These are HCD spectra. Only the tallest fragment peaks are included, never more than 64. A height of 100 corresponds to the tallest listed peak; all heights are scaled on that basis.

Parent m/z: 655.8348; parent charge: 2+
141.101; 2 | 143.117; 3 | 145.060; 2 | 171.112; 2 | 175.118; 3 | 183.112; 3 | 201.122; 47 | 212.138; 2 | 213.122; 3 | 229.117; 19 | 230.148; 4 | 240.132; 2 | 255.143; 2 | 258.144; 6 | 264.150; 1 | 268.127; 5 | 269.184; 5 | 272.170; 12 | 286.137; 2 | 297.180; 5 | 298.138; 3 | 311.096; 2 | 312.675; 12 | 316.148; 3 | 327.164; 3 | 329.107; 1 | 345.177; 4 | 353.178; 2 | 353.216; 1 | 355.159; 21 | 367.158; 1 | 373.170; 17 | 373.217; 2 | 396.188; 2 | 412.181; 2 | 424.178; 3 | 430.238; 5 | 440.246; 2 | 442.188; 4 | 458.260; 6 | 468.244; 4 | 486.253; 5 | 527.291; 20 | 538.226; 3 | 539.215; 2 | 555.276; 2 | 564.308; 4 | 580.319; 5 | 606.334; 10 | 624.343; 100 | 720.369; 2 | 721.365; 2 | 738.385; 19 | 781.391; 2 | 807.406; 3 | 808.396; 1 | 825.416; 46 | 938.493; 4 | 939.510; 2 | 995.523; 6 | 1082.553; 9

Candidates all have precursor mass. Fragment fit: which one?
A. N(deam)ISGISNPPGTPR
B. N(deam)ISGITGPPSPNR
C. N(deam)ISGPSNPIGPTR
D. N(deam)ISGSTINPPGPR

It is A, N(deam)ISGISNPPGTPR. Compare the matched b and y ions: 16 for A, 9 for B, 9 for C and 8 for D.

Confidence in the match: firm, 99%
Fragment assignments:
m/z 175.118: y1
m/z 272.170: y2
m/z 373.217: y3
m/z 430.238: y4
m/z 527.291: y5
m/z 624.343: y6
m/z 312.675: y6(2+)
m/z 738.385: y7
m/z 825.416: y8
m/z 938.493: y9
m/z 995.523: y10
m/z 1082.553: y11
m/z 229.117: b2
m/z 316.148: b3
m/z 373.170: b4
m/z 486.253: b5
m/z 255.143: y2-NH3
m/z 606.334: y6-H2O
m/z 720.369: y7-H2O
m/z 721.365: y7-NH3
m/z 807.406: y8-H2O
m/z 808.396: y8-NH3
m/z 298.138: b3-H2O
m/z 355.159: b4-H2O
m/z 468.244: b5-H2O
m/z 555.276: b6-H2O
m/z 201.122: a2
m/z 345.177: a4
m/z 458.260: a5
m/z 143.117: GI-CO internal
m/z 145.060: SG internal
m/z 171.112: GI internal
m/z 240.132: ISG-H2O internal
m/z 258.144: ISG internal
m/z 353.178: PPGT internal
m/z 396.188: SNPP internal